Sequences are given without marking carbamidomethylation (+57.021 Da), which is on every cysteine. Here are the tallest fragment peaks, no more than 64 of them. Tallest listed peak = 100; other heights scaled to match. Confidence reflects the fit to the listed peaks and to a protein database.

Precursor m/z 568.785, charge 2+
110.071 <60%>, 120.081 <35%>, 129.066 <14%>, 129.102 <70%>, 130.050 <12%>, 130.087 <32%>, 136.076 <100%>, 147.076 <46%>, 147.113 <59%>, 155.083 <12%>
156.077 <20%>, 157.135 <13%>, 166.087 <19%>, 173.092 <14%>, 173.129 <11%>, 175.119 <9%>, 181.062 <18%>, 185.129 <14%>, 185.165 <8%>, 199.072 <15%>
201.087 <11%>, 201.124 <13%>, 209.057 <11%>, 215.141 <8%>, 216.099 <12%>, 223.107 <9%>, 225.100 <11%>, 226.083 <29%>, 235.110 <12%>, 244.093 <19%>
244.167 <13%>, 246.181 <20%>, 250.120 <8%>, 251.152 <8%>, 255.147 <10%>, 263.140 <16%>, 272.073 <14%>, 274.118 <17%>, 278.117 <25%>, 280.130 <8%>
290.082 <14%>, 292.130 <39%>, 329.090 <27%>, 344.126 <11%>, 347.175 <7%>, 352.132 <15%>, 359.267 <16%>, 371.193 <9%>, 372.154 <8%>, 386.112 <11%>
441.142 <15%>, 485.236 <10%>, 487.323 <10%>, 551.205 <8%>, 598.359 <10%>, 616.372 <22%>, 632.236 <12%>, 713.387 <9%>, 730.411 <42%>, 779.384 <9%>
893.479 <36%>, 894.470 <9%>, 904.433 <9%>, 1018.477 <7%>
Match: ENYNEQLVK 99%
Bond coverage: 7 of 8
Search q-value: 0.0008
Protein match: Acid sphingomyelinase-like phosphodiesterase (smpdl3a, A0A8M2BHJ3)
Position in protein: 263-271
Observed mass: 1135.555 Da
Order not fixed by the main ion series: E1-N2
Fragment assignments: y1-H2O (129.102), y1-NH3 (130.087), imm(Y) (136.076), y1 (147.113), a2 (216.099), b2-H2O (226.083), b2 (244.093), y4^2 (244.167), y2 (246.181), y3 (359.267), internal EQL (371.193), internal NEQ (372.154), internal NEQL (485.236), y4 (487.323), y5-H2O (598.359), y5 (616.372), b5-H2O (632.236), y6-NH3 (713.387), y6 (730.411), y7 (893.479)

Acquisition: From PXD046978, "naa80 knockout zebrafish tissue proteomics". Species sampled: Danio rerio. Sample conditions: material: gut; genotype: wild type. The digesting enzyme was trypsin. These are HCD spectra acquired on Orbitrap Exploris 480.